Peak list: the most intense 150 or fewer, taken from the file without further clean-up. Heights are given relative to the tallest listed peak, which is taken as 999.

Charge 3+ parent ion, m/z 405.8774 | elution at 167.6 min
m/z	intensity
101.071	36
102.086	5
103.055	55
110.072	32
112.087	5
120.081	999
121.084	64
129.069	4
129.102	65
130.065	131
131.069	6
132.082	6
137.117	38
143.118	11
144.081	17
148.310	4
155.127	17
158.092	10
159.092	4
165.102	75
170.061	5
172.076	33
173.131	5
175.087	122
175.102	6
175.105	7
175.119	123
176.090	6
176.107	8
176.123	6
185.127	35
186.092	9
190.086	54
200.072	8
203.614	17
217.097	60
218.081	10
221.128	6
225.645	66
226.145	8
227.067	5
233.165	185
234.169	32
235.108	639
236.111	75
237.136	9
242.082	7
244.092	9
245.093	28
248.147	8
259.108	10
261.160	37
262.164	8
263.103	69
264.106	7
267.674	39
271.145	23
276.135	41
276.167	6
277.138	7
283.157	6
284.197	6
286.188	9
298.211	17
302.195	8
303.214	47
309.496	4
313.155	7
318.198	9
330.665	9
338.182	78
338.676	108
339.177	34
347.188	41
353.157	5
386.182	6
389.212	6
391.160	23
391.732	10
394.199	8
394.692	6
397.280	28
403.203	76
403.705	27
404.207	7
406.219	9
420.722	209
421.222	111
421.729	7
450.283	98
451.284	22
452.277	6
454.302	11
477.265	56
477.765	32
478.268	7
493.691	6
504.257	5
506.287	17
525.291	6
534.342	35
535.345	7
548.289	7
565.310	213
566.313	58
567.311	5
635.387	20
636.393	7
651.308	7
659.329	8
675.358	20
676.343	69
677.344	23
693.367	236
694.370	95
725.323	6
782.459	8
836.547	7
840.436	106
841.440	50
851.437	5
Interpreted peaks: 175.119 y1 +R | 303.214 y2 +K | 450.283 y3 +F | 225.645 y3²⁺ | 565.310 y4 +D | 283.157 y4²⁺ | 693.367 y5 +Q | 347.188 y5²⁺ | 840.436 y6 +F | 420.722 y6²⁺ | 477.265 y7²⁺ +L | 263.103 b2 +DF | 651.308 b5 +LFQ | 158.092 y1-NH3 | 286.188 y2-NH3 | 675.358 y5-H2O | 676.343 y5-NH3 | 338.182 y5-H2O²⁺ | 338.676 y5-NH3²⁺ | 245.093 b2-H2O | 235.108 a2 | 233.165 internal FL-CO | 244.092 internal QD | 261.160 internal FL | 276.135 internal FQ | 391.160 internal FQD | 101.071 Q immonium | 112.087 R-NH3 immonium | 120.081 F immonium | 121.084 F immonium 13C | 176.123 y1 13C | 226.145 y3²⁺ 13C | 234.169 internal FL-CO 13C | 236.111 a2 13C | 262.164 internal FL 13C | 264.106 b2 13C | 277.138 internal FQ 13C | 339.177 y5-NH3²⁺ 13C | 421.222 y6²⁺ 13C | 451.284 y3 13C | 477.765 y7²⁺ 13C | 478.268 y7²⁺ 13C2 | 566.313 y4 13C | 677.344 y5-NH3 13C | 694.370 y5 13C | 841.440 y6 13C
Candidate sequences:
* DFLFQDFKR: confident, 99%
Modified residues: none; Chemical formula: C58H82N14O15; Calculated monoisotopic mass: 1214.6084 Da; Precursor mass error: +1.6 ppm; Backbone bonds with an ion: 7 of 8; From protein: Unconventional myosin-Ig (MYO1G, B0I1T2); Location: 537-545; Observed mass: 1214.610 Da; Residues whose order the peaks leave open: D1-F2

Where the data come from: Taxon: Homo sapiens. The sample: material: formalin-fixed paraffin-embedded tumor tissue; clinical group: diffuse large B-cell lymphoma; mixed: patient tumor and super-SILAC cell line standard; extract: tryptic peptides, strong anion exchange fractionation. The proteins were cleaved with trypsin. How were the ions fragmented? By HCD.